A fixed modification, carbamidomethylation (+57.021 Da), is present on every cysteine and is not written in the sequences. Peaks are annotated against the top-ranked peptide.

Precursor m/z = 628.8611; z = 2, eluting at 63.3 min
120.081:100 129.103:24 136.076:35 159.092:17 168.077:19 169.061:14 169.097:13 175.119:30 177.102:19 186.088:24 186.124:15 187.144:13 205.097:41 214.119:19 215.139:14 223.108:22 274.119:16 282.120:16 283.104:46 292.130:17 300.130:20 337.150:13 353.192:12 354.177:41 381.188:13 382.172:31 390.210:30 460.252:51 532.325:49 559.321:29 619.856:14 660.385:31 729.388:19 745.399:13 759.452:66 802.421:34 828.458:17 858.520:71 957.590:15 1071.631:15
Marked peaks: {"175.119": "y1", "532.325": "y4", "660.385": "y5", "759.452": "y6", "858.520": "y7", "957.590": "y8", "1071.631": "y9", "186.088": "b2", "300.130": "b3", "168.077": "b2-H2O", "169.061": "b2-NH3", "282.120": "b3-H2O", "283.104": "b3-NH3", "381.188": "b4-H2O", "382.172": "b4-NH3", "619.856": "parent-H2O++", "186.124": "NV-CO internal", "214.119": "NV internal", "120.081": "imm. F"}
Sequence: QGNVVVQPIFR 99%
Mods: none; Formula: C57H93N17O15; Theoretical neutral mass: 1255.7037 Da; Error: +3.1 ppm; Explained intensity: 55%; Bond coverage: 7 of 10; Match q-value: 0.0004

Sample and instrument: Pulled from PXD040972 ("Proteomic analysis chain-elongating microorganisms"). Sample details: organism: Clostridium kluyveri-dominated enrichment culture; material: cell pellet; medium: mineral medium. The enzyme used for digestion was trypsin. These are HCD spectra acquired on Q Exactive.